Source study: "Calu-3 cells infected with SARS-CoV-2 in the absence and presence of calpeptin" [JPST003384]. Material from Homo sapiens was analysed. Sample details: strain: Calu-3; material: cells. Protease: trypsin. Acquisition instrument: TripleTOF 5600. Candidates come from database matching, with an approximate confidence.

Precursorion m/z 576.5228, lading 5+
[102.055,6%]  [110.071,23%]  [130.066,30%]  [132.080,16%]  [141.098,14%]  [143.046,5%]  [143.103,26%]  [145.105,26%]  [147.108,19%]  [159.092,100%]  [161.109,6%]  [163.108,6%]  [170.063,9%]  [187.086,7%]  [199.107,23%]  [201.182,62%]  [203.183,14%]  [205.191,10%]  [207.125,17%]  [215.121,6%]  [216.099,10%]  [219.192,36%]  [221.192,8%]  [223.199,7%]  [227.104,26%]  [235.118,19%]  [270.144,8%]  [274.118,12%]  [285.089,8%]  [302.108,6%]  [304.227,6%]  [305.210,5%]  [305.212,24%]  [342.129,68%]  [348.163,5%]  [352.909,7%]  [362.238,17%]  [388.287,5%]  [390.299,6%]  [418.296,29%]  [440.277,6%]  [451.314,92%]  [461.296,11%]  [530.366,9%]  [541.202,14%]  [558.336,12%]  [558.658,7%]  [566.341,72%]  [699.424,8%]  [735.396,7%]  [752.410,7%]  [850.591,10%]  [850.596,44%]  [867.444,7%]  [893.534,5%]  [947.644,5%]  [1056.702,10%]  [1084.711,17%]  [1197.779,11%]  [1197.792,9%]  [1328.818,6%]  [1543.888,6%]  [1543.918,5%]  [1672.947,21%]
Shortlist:
- [iTRAQ8plex]-IK[iTRAQ8plex]PHLMSQELPEDWDK[iTRAQ8plex] - 99%
Modified residues: an iTRAQ 8-plex tag on the N-terminus, an iTRAQ 8-plex tag on K2 and an iTRAQ 8-plex tag on K16
Theoretical neutral mass: 2877.5827 Da
Matched intensity: 54%
Bond coverage: 13 of 15
Protein match: Protein disulfide-isomerase (P4HB, P07237)
Residues: 351-366
Fragment ions: 159.092 = W immonium, 451.314 = y1, 566.341 = y2, 342.129 = int PED, 850.596 = b2, 418.296 = b1, 110.071 = H immonium, 1672.947 = b9, 235.118 = int PH, 1084.711 = b4, 207.125 = int PH-CO, 362.238 = b4^3, 558.336 = b9^3, 1056.702 = a4, 1197.792 = b5, 699.424 = b7-H2O^2, 752.410 = y3, 867.444 = y4, 735.396 = y3-NH3, 1328.818 = b6, 102.055 = E immonium, 390.299 = a1, 1543.918 = b8, 893.534 = b10^2, 947.644 = b3, 305.210 = intact tag